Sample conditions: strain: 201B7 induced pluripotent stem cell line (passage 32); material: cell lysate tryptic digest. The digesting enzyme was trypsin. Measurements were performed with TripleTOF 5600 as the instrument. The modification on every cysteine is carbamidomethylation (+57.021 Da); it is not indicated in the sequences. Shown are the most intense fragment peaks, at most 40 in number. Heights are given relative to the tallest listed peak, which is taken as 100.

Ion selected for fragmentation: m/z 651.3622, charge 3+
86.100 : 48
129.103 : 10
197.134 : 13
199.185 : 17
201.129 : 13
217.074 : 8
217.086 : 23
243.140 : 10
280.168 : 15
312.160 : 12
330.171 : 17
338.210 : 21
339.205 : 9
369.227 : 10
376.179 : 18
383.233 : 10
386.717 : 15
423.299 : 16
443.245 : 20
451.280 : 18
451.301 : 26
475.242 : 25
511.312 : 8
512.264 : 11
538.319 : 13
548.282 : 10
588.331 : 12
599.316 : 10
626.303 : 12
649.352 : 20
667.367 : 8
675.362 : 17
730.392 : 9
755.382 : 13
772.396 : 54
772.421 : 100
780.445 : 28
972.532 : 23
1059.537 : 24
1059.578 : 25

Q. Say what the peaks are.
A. 376.179 y3+ +NDK; 475.242 y4+ +V; 588.331 y5+ +I; 675.362 y6+ +S; 772.421 y7+ +P; 386.717 y7++; 972.532 y9+ +SL; 1059.578 y10+ +S; 338.210 b3+ +[-17.0265]-QII; 451.301 b4+ +I; 538.319 b5+ +S; 667.367 b6+ +E; 780.445 b7+ +I; 129.103 y1-H2O+; 755.382 y7-NH3+; 649.352 b6-H2O+; 443.245 int. IISE

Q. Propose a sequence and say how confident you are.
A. [-17.0265]-QIIISEIISSLPSIVNDK
Posterior probability: 0.99